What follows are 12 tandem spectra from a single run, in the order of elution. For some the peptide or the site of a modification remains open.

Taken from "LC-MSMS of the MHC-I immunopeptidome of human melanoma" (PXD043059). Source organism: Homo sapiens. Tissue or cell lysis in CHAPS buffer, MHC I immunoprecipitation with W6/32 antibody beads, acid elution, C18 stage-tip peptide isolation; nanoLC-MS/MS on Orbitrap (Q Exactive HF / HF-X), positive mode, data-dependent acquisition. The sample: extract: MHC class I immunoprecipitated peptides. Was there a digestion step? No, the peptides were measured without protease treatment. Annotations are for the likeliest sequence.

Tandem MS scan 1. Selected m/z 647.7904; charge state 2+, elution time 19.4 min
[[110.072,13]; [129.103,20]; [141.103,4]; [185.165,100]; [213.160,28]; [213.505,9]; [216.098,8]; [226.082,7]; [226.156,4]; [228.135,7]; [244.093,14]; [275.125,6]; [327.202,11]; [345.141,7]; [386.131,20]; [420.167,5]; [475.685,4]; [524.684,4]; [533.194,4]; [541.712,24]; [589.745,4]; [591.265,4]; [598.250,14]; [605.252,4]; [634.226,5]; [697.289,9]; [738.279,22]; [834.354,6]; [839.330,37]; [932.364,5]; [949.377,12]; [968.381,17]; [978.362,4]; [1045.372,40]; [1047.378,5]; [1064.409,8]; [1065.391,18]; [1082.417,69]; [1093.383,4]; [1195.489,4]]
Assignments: imm H 110.072 | a2 185.165 | b2 213.160 | internal SQ 216.098 | internal NE-18 226.082 | internal IN 228.135 | internal NE 244.093 | internal HH 275.125 | b3 327.202 | internal NET 345.141 | y3 386.131 | y7^2+ 420.167 | y8-18^2+ 475.685 | y9-17^2+ 533.194 | y9^2+ 541.712 | y10-17^2+ 589.745 | y10^2+ 598.250 | y5-17 634.226 | y6 738.279 | y7 839.330 | y8 968.381 | y9-18 1064.409 | y9-17 1065.391 | y9 1082.417 | y10 1195.489
Shortlist:
1. VINETSQHHDD 99%
Modifications: none; Molecular formula: C52H79N17O22; Calculated mass: 1293.5586 Da; Cleavages seen: 6 of 10; Protein match: Vimentin (VIM, P08670); Protein positions: 454-464; Residues the ladder does not order: S6-H8, H9-D11

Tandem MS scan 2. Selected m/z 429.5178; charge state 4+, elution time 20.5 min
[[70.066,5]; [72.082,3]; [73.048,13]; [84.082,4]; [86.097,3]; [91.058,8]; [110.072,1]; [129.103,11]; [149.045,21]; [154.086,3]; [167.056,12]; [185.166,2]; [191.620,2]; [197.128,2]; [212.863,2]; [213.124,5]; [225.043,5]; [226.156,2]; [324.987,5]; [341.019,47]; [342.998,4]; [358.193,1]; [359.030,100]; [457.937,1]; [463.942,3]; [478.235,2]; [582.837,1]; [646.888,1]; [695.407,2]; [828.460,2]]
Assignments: imm P 70.066 | imm V 72.082 | imm K-17 84.082 | imm L/I 86.097 | y1-18 129.103 | a2 185.166 | y12^3+ 463.942 | y10^2+ 582.837 | y11^2+ 646.888 | y12^2+ 695.407
Shortlist:
1. VLLPKKTESQKTKSK 60%
2. none of these 40%

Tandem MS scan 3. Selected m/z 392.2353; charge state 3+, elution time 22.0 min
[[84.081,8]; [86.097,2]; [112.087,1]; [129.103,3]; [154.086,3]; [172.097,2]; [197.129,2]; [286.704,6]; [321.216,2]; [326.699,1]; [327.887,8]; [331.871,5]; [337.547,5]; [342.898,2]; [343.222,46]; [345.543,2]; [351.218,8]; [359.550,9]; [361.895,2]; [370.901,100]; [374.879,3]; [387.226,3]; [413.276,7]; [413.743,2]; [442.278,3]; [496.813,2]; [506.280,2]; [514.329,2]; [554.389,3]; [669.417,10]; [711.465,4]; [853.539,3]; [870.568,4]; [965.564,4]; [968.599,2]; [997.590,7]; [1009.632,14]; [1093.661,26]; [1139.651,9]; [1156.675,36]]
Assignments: imm K-17 84.081 | imm L/I 86.097 | imm R-17 112.087 | b5-17^2+ 326.699 | p-64^3+ 370.901 | y4-64 442.278 | b8-17^2+ 496.813 | y4 506.280 | b4 554.389 | b5 669.417 | b7 853.539 | b8 1009.632
Shortlist:
1. KRIRDAIRM(+15.99) 90%
Modifications: oxidation on M9; Molecular formula: C48H91N19O13S; Calculated mass: 1173.6764 Da; Cleavages seen: 4 of 8; Protein match: Acetoacetyl-CoA synthetase (AACS, Q86V21); Protein positions: 601-609; Residues the ladder does not order: K1-R4, A6-I7

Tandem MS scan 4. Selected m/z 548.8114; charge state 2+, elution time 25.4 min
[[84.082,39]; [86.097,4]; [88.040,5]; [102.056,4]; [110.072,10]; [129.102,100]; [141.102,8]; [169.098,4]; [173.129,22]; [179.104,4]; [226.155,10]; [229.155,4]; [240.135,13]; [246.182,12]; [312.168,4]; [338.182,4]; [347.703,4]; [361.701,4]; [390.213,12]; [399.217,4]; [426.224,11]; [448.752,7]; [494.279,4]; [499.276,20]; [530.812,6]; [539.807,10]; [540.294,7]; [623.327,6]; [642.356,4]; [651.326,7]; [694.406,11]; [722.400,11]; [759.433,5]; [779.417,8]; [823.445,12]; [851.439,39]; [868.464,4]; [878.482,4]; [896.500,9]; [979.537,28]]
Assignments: imm K-17 84.082 | imm L/I 86.097 | imm E 102.056 | imm H 110.072 | a2 173.129 | y2-17 229.155 | y2 246.182 | b5^2+ 312.168 | b3 338.182 | b6^2+ 361.701 | b7^2+ 426.224 | y7^2+ 448.752 | b4 494.279 | p-18^2+ 539.807 | p-17^2+ 540.294 | b5 623.327 | b6 722.400 | y6 759.433 | a7 823.445 | b7 851.439 | y7-18 878.482 | y7 896.500 | b8 979.537
Shortlist:
1. SLHREVEKV 99%
Modifications: none; Molecular formula: C47H81N15O15; Calculated mass: 1095.6037 Da; Cleavages seen: 7 of 8; Protein match: Nuclear pore glycoprotein p62 (NUP62, P37198); Protein positions: 374-382; Residues the ladder does not order: S1-L2

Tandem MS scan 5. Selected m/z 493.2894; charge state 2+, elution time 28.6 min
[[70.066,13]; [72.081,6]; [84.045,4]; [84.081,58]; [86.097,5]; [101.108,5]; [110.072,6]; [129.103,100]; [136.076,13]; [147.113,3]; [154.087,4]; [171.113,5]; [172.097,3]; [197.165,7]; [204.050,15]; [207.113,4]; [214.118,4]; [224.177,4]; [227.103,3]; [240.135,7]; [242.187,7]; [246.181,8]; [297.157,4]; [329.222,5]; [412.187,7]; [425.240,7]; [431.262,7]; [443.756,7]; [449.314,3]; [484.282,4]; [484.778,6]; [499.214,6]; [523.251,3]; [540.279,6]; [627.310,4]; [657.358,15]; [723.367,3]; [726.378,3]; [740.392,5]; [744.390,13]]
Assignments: imm P 70.066 | imm V 72.081 | imm E-18 84.045 | imm K-17 84.081 | imm L/I 86.097 | a1 101.108 | b2-18 224.177 | b2 242.187 | y2 246.181 | b3 329.222 | y4 431.262 | p-18^2+ 484.282 | p-17^2+ 484.778 | internal PEGQK 540.279 | y6 657.358 | b7-17 723.367 | y7-18 726.378 | b7 740.392 | y7 744.390
Shortlist:
1. KLSPEGQKV 99%
Modifications: none; Molecular formula: C43H76N12O14; Calculated mass: 984.5604 Da; Cleavages seen: 4 of 8; Protein match: Tripartite motif-containing protein 5 (TRIM5, Q9C035); Protein positions: 84-92; Residues the ladder does not order: K1-L2, P4-E5, G6-Q7, K8-V9

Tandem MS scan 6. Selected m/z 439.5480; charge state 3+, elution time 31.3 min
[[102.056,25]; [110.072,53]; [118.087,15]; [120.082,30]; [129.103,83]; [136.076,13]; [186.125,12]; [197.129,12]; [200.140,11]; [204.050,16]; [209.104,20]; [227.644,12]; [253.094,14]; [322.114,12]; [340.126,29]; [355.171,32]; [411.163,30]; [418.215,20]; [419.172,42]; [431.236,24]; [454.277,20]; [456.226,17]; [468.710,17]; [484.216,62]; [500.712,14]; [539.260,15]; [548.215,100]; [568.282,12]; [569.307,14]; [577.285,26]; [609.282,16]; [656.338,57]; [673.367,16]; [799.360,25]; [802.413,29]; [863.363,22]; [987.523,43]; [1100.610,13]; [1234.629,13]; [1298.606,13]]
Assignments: imm E 102.056 | imm H 110.072 | y1 118.087 | y4^2+ 227.644 | internal SDH-18 322.114 | internal SDH 340.126 | b3-64 355.171 | internal SDHA 411.163 | p-64^3+ 418.215 | b3 419.172 | y4 454.277 | b4-64 484.216 | b8^2+ 500.712 | b4 548.215 | y5 569.307 | y6 656.338 | b7-64 799.360 | b7 863.363
Shortlist:
1. RM(+15.99)DEISDHAKV 99%
Modifications: oxidation on M2; Molecular formula: C53H89N17O20S; Calculated mass: 1315.6190 Da; Cleavages seen: 7 of 10; Protein match: Eukaryotic translation initiation factor 5 (EIF5, P55010); Protein positions: 215-225; Residues the ladder does not order: R1-D3, A9-K10

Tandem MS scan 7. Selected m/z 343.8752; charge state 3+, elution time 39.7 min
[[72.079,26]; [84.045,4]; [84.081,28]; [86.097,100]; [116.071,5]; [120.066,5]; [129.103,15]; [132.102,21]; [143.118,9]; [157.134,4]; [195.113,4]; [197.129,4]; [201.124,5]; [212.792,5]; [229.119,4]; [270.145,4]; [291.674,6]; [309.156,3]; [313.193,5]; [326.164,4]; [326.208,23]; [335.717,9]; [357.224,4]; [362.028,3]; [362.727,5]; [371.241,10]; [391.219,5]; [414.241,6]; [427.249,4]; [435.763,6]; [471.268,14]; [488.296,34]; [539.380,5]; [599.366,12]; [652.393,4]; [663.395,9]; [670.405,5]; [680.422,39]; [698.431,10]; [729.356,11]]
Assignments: imm V 72.079 | imm E-18 84.045 | imm K-17 84.081 | imm L/I 86.097 | y1 132.102 | internal LS 201.124 | internal VE 229.119 | b5-17^2+ 291.674 | b3 357.224 | b7^2+ 414.241 | b4 471.268 | b5 599.366 | b6-18 680.422 | b6 698.431
Shortlist:
1. RLSNKVEAI 99%
Modifications: none; Molecular formula: C44H80N14O14; Calculated mass: 1028.5978 Da; Cleavages seen: 6 of 8; Protein match: DNA replication licensing factor MCM4 (MCM4, P33991); Protein positions: 748-756; Residues the ladder does not order: R1-S3

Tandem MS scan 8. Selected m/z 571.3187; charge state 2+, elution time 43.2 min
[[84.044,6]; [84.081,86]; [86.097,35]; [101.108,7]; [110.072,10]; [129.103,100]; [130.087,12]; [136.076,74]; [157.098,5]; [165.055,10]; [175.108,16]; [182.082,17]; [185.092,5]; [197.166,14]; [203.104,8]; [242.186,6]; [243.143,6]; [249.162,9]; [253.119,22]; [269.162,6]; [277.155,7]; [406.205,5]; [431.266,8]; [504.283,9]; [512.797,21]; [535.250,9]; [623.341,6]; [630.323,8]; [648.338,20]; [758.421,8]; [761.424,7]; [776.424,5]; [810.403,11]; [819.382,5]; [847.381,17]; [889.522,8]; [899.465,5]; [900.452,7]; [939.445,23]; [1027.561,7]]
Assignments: imm E-18 84.044 | imm K-17 84.081 | imm L/I 86.097 | a1 101.108 | imm Y 136.076 | b2 242.186 | y2 253.119 | internal YNKE 535.250 | y5 623.341 | b6-18 758.421 | b6 776.424 | b7 889.522 | y7 900.452
Shortlist:
1. KLYNKELYA 99%
Modifications: none; Molecular formula: C54H84N12O15; Calculated mass: 1140.6179 Da; Cleavages seen: 4 of 8; Protein match: Transformation/transcription domain-associated protein (TRRAP, Q9Y4A5); Protein positions: 270-278; Residues the ladder does not order: K1-L2, Y3-N4, K5-E6, Y8-A9

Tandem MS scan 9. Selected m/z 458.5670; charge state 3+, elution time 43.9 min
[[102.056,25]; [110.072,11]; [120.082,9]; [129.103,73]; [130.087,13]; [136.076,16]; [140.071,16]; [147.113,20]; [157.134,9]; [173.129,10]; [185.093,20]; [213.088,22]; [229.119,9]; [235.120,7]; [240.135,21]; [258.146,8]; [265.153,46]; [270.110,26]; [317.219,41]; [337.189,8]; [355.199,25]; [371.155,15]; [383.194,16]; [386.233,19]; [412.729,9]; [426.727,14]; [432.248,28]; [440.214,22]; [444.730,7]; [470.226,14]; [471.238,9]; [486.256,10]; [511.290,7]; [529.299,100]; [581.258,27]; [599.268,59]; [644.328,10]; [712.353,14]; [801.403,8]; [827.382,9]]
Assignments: a1 102.056 | y1-18 129.103 | y1-17 130.087 | y1 147.113 | b2-18 213.088 | internal LD 229.119 | internal EK-18 240.135 | internal EK 258.146 | y5^2+ 265.153 | internal PDG 270.110 | y3 317.219 | internal PDGL 383.194 | y4 432.248 | b4-18 470.226 | internal KELD 486.256 | y5-18 511.290 | y5 529.299 | b5-18 599.268 | y6 644.328 | b6-18 712.353 | b7-18 827.382
Shortlist:
1. ETEKELDPDGLK 90%
Modifications: none; Molecular formula: C58H96N14O24; Calculated mass: 1372.6722 Da; Cleavages seen: 5 of 11; Protein match: Protein OS-9 (OS9, Q13438); Protein positions: 470-481; Residues the ladder does not order: E1-L6, G10-L11

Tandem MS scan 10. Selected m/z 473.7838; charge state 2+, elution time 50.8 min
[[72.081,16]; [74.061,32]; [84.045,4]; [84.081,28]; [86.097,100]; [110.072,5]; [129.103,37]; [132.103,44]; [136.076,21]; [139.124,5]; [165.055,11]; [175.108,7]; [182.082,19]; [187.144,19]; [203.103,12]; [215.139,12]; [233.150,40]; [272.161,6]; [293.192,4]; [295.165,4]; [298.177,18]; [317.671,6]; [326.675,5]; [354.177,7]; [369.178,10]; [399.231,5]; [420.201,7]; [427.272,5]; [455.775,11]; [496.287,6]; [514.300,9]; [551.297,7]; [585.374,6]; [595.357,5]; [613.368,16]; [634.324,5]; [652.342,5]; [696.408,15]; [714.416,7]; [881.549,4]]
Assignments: imm V 72.081 | imm T 74.061 | imm Q-17 84.045 | imm K-17 84.081 | imm L/I 86.097 | y1 132.103 | internal TT-28 175.108 | internal TT 203.103 | y2-18 215.139 | y2 233.150 | b8-18^2+ 399.231 | b4 427.272 | b5-18 496.287 | b5 514.300 | a6 585.374 | b6-18 595.357 | b6 613.368 | b7-18 696.408 | b7 714.416
Shortlist:
1. KLGQSVTTI 98%
Modifications: none; Molecular formula: C41H75N11O14; Calculated mass: 945.5495 Da; Cleavages seen: 5 of 8; Protein match: ADP-ribosylation factor 6 (ARF6, P62330); Protein positions: 34-42; Residues the ladder does not order: K1-Q4

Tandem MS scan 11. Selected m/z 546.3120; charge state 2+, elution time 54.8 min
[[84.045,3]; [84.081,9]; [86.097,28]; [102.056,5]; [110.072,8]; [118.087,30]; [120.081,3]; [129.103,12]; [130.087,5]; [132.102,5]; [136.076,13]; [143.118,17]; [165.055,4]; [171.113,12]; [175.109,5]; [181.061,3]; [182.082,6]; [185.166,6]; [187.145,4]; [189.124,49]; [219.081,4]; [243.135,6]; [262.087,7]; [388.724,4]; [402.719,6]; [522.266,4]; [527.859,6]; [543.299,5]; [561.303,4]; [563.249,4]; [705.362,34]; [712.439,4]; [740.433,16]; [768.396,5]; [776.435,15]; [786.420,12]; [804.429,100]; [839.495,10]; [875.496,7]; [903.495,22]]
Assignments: imm K-17 84.081 | imm L/I 86.097 | y1 118.087 | y2-18 171.113 | y2 189.124 | internal M(+15.99)A 219.081 | b8^2+ 402.719 | b5-18 543.299 | b5 561.303 | b7 705.362 | b8-64 740.433 | a8 776.435 | b8-18 786.420 | b8 804.429 | b9-64 839.495 | b9 903.495
Shortlist:
1. KIM(+15.99)ATSGVVAV 99%
Modifications: oxidation on M3; Molecular formula: C47H86N12O15S; Calculated mass: 1090.6056 Da; Cleavages seen: 5 of 10; Protein match: CLIP-associating protein 1 (CLASP1, Q7Z460); Protein positions: 423-433; Residues the ladder does not order: K1-T5, S6-G7

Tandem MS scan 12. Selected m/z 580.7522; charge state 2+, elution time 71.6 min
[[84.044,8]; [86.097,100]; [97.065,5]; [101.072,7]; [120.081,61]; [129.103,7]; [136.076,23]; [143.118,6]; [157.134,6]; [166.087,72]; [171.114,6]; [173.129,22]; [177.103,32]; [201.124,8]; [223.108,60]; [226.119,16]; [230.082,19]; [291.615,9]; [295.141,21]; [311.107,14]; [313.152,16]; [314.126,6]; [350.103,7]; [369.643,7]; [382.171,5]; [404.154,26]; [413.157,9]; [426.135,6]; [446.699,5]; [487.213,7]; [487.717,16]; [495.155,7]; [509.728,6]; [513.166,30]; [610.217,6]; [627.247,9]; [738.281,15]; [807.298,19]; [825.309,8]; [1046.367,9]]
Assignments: imm Q-17 84.044 | imm L/I 86.097 | imm Q 101.072 | imm F 120.081 | imm Y 136.076 | internal IG-28 143.118 | y1 166.087 | internal IG 171.114 | internal SI-28 173.129 | internal SI 201.124 | y2 223.108 | internal PQ 226.119 | internal SPQ-18 295.141 | b2 311.107 | internal SPQ 313.152 | internal M(+15.99)DS 350.103 | b3 426.135 | b4-18 495.155 | b4 513.166 | b5 610.217 | b6 738.281 | b7-18 807.298 | b7 825.309
Shortlist:
1. YM(+15.99)DSPQSIGF 99%
Modifications: oxidation on M2; Molecular formula: C51H73N11O18S; Calculated mass: 1159.4856 Da; Cleavages seen: 8 of 9; Protein match: Protein-L-isoaspartate(D-aspartate) O-methyltransferase (PCMT1, P22061); Protein positions: 46-55; Residues the ladder does not order: Y1-M2